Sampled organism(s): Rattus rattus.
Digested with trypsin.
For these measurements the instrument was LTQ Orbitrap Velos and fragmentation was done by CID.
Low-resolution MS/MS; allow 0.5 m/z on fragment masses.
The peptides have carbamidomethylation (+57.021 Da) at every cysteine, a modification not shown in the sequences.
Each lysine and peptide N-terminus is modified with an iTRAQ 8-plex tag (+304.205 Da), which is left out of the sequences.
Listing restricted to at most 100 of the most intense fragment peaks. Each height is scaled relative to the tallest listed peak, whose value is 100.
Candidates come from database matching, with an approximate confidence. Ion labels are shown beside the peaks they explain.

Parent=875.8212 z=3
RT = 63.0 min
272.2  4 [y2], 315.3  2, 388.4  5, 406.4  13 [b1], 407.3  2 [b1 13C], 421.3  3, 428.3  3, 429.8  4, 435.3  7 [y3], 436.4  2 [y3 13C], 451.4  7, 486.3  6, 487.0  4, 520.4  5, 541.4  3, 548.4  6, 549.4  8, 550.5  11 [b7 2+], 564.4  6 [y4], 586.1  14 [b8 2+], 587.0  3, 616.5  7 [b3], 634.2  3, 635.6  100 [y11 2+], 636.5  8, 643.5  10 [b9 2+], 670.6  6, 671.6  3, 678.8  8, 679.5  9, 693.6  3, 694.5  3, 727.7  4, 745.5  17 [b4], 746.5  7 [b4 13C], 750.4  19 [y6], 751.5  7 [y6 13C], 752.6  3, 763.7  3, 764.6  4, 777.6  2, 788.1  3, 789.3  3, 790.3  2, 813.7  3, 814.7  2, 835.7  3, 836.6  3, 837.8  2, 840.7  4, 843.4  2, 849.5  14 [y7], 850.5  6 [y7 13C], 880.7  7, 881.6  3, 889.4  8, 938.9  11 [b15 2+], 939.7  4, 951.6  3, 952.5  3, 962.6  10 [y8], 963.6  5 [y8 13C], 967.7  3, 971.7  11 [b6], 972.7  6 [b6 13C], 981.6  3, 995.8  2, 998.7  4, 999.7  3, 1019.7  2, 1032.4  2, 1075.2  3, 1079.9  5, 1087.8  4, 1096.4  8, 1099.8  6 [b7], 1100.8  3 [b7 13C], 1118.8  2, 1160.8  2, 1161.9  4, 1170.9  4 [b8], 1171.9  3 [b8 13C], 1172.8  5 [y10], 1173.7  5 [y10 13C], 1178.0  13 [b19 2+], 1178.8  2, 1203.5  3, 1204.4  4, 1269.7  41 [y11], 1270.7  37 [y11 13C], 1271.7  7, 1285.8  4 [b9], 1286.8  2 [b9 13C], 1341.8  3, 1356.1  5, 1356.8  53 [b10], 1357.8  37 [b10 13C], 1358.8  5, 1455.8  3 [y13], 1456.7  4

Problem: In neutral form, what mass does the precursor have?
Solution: Subtract 1.00728 from the m/z and multiply the result by 3: 2624.442 Da.

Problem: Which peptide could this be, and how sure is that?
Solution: TPIEILQADAPPIIVGEEYPR [firm, 99%]

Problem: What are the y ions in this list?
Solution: y2, y3, y4, y6, y7, y8, y10, y11 and y13.

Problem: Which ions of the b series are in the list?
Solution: b1, b3, b4, b6, b7, b8, b9, b10, b15 and b19.